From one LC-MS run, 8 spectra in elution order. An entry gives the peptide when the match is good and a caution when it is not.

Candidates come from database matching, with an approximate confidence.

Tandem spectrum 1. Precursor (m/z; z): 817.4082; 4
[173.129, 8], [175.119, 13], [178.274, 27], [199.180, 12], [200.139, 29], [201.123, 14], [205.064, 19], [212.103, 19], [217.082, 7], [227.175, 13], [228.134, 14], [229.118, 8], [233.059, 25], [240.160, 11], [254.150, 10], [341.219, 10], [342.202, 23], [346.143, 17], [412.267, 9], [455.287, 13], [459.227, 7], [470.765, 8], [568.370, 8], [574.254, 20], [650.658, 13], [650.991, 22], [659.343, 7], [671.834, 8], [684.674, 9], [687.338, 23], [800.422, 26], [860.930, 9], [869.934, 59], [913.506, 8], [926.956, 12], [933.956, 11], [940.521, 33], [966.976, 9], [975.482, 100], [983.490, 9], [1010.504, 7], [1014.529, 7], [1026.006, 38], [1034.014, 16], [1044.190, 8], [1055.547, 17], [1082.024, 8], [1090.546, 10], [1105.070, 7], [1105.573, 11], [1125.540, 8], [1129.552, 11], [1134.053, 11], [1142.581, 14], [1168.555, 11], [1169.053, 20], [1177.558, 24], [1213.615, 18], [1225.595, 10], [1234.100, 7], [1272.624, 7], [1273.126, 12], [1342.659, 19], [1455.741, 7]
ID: not identified

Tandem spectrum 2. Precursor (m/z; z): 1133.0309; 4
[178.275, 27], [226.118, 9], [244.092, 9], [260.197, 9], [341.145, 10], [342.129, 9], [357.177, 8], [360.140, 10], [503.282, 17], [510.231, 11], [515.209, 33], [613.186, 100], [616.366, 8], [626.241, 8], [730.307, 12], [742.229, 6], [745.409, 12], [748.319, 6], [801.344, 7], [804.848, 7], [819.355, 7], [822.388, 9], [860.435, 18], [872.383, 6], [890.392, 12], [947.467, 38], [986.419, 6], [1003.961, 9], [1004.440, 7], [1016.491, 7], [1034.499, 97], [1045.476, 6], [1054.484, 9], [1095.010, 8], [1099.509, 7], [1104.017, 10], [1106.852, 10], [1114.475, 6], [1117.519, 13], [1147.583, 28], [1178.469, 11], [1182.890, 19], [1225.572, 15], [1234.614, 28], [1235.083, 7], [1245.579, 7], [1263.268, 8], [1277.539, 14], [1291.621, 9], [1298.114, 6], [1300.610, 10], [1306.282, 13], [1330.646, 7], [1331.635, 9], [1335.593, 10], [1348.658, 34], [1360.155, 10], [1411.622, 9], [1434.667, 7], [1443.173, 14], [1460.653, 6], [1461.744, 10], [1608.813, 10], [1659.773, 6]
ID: ETELQM[Oxidation]AANLQANNVYQDNER[Deamidated]DQEVFLNSLSSDEINELK
Conf.: more likely than not
Runners-up: ETELQM[Oxidation]AANLQANNVYQDNERDQEVFLNSLSSDEINELK selected as M+1 (less likely)
Ions assigned, taking the likeliest candidate: 244.092 internal QD; 260.197 y2; 342.129 b3-H2O; 357.177 internal QEV; 360.140 b3; 503.282 y4; 616.366 y5; 730.307 b6-H2O; 745.409 y6; 748.319 b6; 801.344 b7-H2O; 819.355 b7; 860.435 y7; 872.383 b8-H2O; 890.392 b8; 947.467 y8; 986.419 b9-H2O; 1004.440 b9; 1016.491 y9-H2O; 1034.499 y9; 1099.509 b10-H2O; 1117.519 b10; 1147.583 y10; 1234.614 y11; 1245.579 b11; 1298.114 y22 2+; 1330.646 y12-H2O; 1331.635 y12-NH3; 1348.658 y12; 1411.622 b24 2+; 1434.667 y24-H2O 2+; 1461.744 y13; 1608.813 y14

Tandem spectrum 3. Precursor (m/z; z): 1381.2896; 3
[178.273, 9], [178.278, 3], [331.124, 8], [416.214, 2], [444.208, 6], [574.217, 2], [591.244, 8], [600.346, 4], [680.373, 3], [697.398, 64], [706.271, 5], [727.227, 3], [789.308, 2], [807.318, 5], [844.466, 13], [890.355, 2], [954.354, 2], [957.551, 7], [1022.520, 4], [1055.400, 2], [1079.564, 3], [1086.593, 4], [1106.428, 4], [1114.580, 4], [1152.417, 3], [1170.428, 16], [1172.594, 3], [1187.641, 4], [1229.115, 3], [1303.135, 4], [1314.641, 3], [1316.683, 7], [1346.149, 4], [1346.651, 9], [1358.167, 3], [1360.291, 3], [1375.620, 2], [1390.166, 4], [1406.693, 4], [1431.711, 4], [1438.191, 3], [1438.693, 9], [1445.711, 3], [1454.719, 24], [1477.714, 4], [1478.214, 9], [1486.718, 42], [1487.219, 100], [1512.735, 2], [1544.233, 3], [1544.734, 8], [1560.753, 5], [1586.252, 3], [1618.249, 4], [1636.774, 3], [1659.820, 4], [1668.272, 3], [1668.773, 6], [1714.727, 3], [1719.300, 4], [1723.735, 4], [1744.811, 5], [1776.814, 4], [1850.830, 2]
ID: SENLM[Dioxidation]DTTMDPPSSM[Oxidation]NDALREVVEDETELFPPNLTR
Conf.: about even
Runners-up: SENLMDTTM[Dioxidation]DPPSSM[Oxidation]NDALREVVEDETELFPPNLTR (less likely)
Ions assigned, taking the likeliest candidate: 331.124 b3; 416.214 a4; 444.208 b4; 600.346 y5; 680.373 y6-NH3; 697.398 y6; 844.466 y7; 957.551 y8; 1022.520 y17 2+; 1055.400 b9; 1086.593 y9; 1114.580 y19 2+; 1152.417 b10-H2O; 1170.428 b10; 1187.641 y10; 1229.115 y21 2+; 1316.683 y11; 1346.149 y23 2+; 1346.651 y23 2+ M+1; 1375.620 prec-NH3 3+; 1431.711 y12; 1438.191 y25 2+; 1438.693 y25 2+ M+1; 1454.719 y26-CH4SO 2+; 1477.714 y26-H2O 2+; 1478.214 y26-NH3 2+; 1486.718 y26 2+; 1487.219 y26 2+ M+1; 1544.233 y27 2+; 1544.734 y27 2+ M+1; 1560.753 y13; 1659.820 y14; 1714.727 b30-NH3 2+

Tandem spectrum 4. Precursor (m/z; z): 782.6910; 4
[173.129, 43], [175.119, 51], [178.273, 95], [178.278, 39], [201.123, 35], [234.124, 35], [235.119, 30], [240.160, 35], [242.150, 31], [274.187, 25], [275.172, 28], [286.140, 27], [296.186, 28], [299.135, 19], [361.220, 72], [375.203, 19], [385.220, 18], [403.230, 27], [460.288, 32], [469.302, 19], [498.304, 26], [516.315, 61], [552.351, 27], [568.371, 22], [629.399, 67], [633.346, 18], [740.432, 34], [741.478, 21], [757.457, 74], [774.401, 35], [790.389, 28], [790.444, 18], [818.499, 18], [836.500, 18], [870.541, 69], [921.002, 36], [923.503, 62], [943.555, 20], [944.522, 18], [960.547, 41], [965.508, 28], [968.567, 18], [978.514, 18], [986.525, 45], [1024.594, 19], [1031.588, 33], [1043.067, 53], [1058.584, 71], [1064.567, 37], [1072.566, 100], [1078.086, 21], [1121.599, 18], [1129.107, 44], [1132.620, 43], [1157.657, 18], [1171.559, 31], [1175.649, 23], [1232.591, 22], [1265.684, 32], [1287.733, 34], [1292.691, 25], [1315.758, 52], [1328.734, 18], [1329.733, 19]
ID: GLDLSLDHPLIIKSEDVPSNILQLLQQK selected as M+1
Conf.: highly likely
Ions assigned: 275.172 y2; 286.140 b3; 299.135 internal PSN; 385.220 y3-H2O; 403.230 y3; 498.304 y4-H2O; 516.315 y4; 629.399 y5; 740.432 y6-NH3; 757.457 y6; 870.541 y7; 923.503 b17 2+; 1024.594 y18-H2O 2+; 1072.566 b20 2+; 1129.107 b21 2+; 1287.733 b12

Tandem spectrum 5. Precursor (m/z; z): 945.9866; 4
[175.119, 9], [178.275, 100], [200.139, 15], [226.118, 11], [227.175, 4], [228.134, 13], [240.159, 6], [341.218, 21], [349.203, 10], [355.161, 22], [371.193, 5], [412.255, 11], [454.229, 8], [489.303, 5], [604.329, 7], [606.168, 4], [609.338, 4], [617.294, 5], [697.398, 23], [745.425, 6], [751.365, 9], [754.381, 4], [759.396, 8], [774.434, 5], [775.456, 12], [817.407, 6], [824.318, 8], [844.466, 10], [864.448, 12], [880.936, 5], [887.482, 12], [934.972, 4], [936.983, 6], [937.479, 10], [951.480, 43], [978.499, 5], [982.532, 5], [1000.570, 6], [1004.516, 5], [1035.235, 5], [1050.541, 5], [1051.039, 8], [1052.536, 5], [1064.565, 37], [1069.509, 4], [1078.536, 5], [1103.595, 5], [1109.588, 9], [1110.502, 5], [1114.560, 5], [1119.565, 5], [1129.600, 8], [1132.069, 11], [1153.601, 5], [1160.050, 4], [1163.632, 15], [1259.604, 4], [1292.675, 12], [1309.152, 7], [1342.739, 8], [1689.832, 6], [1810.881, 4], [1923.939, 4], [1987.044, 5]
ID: NLLAYK[Acetyl]QTEDLYHQLLNYPQEVISIM[Oxidation]DQTIK selected as M+1
Conf.: almost certain
Ions assigned: 200.139 a2; 228.134 b2; 341.218 b3; 355.161 internal PQE; 412.255 b4; 454.229 internal PQEV; 489.303 y4; 604.329 y5; 745.425 b6; 751.365 y6; 759.396 y13 2+; 864.448 y7; 887.482 y8-CH4SO; 936.983 b15 2+; 937.479 b15 2+ M+1; 951.480 y8; 1000.570 y9-CH4SO; 1050.541 b17 2+; 1051.039 b17 2+ M+1; 1064.565 y9; 1132.069 b18 2+; 1163.632 y10; 1292.675 y11; 1309.152 b21 2+

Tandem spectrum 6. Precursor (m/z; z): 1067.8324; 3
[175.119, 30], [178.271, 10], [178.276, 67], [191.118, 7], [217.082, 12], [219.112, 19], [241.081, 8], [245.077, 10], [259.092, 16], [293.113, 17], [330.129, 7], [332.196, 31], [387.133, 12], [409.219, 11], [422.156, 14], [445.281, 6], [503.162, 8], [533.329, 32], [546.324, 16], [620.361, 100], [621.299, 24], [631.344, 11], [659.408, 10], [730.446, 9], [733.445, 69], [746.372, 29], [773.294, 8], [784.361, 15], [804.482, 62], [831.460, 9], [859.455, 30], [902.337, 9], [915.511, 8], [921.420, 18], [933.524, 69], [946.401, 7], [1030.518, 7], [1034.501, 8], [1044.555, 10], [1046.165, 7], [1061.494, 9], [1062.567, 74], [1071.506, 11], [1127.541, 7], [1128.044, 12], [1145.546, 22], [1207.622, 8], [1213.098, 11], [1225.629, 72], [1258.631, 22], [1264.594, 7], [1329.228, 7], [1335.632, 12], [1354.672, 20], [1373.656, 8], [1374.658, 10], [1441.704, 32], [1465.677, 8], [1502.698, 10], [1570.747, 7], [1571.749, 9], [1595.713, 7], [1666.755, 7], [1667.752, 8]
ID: C[Carbamidomethyl]PEEM[Oxidation]LK[Acetyl]IFDLVAMEATELHYPDYAR selected as M+2
Conf.: highly likely
Ions assigned: 175.119 y1; 387.133 b3; 409.219 y3; 621.299 y5; 784.361 y6; 921.420 y7; 946.401 b7; 1034.501 y8; 1061.494 prec-NH3 3+; 1127.541 y19 2+; 1128.044 y19 2+ M+1; 1145.546 y9-H2O; 1264.594 y10; 1335.632 y11; 1595.713 y13; 1666.755 y14; 1667.752 y14 M+1

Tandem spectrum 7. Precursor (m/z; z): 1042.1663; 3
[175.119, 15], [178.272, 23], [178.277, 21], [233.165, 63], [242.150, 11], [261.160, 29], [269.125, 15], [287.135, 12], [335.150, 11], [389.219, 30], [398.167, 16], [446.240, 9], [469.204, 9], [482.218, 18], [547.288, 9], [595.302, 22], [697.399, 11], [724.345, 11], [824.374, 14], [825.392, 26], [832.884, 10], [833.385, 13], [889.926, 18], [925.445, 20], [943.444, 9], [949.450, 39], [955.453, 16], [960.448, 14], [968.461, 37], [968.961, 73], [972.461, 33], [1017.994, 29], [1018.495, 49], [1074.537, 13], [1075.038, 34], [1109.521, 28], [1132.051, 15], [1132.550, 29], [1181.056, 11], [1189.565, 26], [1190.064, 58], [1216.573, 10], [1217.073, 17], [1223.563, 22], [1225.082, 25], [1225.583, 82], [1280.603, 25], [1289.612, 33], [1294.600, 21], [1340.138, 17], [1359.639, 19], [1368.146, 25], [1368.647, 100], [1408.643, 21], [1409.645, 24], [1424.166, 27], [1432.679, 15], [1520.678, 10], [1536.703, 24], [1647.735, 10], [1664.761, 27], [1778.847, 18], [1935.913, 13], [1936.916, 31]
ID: FLQGTQ[Deamidated]ADDLVSAIQQNANHFTELFC[Carbamidomethyl]R
Conf.: about even
Runners-up: FLQGTQADDLVSAIQQNANHFTELFC[Carbamidomethyl]R selected as M+1 (less likely)
Ions assigned, taking the likeliest candidate: 175.119 y1; 233.165 a2; 242.150 internal LQ; 261.160 b2; 269.125 internal QGT-H2O; 287.135 internal QGT; 335.150 y2; 389.219 b3; 446.240 b4; 482.218 y3; 547.288 b5; 595.302 y4; 724.345 y5; 824.374 y13-NH3 2+; 825.392 y6; 832.884 y13 2+; 833.385 y13 2+ M+1; 955.453 y25 3+; 968.461 y16 2+; 968.961 y16 2+ M+1; 972.461 y7; 1017.994 y17 2+; 1018.495 y17 2+ M+1; 1074.537 y18 2+; 1109.521 y8; 1132.051 y19 2+; 1132.550 y19 2+ M+1; 1181.056 y20-NH3 2+; 1189.565 b11; 1216.573 y21-NH3 2+; 1217.073 y21-NH3 2+ M+1; 1223.563 y9; 1225.082 y21 2+; 1280.603 y22-H2O 2+; 1289.612 y22 2+; 1294.600 y10; 1340.138 y23 2+; 1359.639 y24-H2O 2+; 1368.647 y24 2+; 1408.643 y11; 1409.645 y11 M+1; 1424.166 y25-NH3 2+; 1432.679 y25 2+; 1536.703 y12; 1647.735 y13-NH3; 1664.761 y13; 1935.913 y16; 1936.916 y16 M+1

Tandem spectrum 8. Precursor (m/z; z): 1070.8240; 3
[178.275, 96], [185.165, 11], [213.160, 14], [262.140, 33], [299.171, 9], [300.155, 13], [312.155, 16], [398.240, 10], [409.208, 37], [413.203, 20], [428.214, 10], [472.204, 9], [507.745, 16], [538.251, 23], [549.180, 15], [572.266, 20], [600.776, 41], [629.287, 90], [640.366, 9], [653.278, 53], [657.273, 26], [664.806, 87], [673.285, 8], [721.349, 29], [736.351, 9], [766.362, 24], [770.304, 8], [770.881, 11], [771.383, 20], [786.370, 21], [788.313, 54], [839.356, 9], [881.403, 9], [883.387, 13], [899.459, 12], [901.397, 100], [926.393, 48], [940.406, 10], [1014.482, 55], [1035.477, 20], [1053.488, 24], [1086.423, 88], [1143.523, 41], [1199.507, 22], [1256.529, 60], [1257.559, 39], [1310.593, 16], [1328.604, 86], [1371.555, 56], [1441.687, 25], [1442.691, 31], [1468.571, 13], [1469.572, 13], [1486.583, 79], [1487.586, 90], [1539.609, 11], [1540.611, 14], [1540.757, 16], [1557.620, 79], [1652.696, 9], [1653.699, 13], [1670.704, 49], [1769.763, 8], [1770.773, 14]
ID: DPVTDEMILEGGALVLADN[Deamidated]GIC[Carbamidomethyl]C[Carbamidomethyl]IDEFDK
Conf.: highly likely
Runners-up: PDVTDEMILEGGALVLADN[Deamidated]GIC[Carbamidomethyl]C[Carbamidomethyl]IDEFDK (less likely)
Ions assigned, taking the likeliest candidate: 185.165 internal LV-CO; 213.160 internal LV; 262.140 y2; 299.171 internal GGAL; 300.155 internal LEG; 312.155 b3; 409.208 y3; 413.203 b4; 538.251 y4; 549.180 internal C[Carbamidomethyl]C[Carbamidomethyl]ID; 653.278 y5; 657.273 b6; 673.285 internal PVTDEM; 766.362 y6; 770.304 b7-H2O; 788.313 b7; 883.387 b8-H2O; 901.397 b8; 926.393 y7; 1014.482 b9; 1086.423 y8; 1143.523 b10; 1199.507 y9; 1256.529 y10; 1257.559 b12; 1310.593 b13-H2O; 1328.604 b13; 1371.555 y11; 1441.687 b14; 1442.691 b14 M+1; 1468.571 y12-H2O; 1469.572 y12-H2O M+1; 1486.583 y12; 1487.586 y12 M+1; 1539.609 y13-H2O; 1540.611 y13-H2O M+1; 1540.757 b15; 1557.620 y13; 1652.696 y14-H2O; 1653.699 y14-H2O M+1; 1670.704 y14; 1769.763 y15; 1770.773 y15 M+1

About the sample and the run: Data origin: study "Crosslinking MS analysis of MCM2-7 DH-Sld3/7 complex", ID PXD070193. Sample species: Saccharomyces cerevisiae. Sample conditions: run type: fraction series; material: purified MCM2-7 double hexamer-Sld3/Sld7 protein complex; treatment: BS3 crosslinking; dose: 5 mM BS3; extract: tryptic peptides, size exclusion enriched crosslinked peptides; fraction: SEC fraction 6. The protease used was trypsin. MS/MS acquired on Orbitrap Fusion Lumos.